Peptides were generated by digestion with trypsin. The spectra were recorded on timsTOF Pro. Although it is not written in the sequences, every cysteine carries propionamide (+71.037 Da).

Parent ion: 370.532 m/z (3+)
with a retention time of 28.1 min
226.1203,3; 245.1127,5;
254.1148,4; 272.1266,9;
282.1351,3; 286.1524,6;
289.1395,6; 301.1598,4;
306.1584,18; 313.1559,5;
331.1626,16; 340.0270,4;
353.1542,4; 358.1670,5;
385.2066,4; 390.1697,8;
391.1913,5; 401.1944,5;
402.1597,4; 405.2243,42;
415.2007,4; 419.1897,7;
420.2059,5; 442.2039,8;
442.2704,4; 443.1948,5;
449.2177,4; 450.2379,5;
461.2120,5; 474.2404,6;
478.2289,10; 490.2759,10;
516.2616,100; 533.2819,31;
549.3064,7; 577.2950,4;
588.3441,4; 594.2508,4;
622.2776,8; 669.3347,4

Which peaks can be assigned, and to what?
306.16 (y2), 313.16 (b3-H2O), 331.16 (b3), 405.22 (y3), 461.21 (b4-NH3), 478.23 (b4), 516.26 (y4-NH3), 533.28 (y4), 577.30 (b5)

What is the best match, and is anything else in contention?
{"SKDFVQVMR": "firm"}

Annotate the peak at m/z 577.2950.
Ion b5 is the peak at m/z 577.2950: the first 5 residues (SKDFV), charge 1+.

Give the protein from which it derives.
DNA-dependent protein kinase catalytic subunit (PRKDC, P78527), residues 2417 to 2425.

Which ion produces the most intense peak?
It is y4-NH3 at m/z 516.2616: the last 4 residues (QVMR), charge 1+ after loss of ammonia.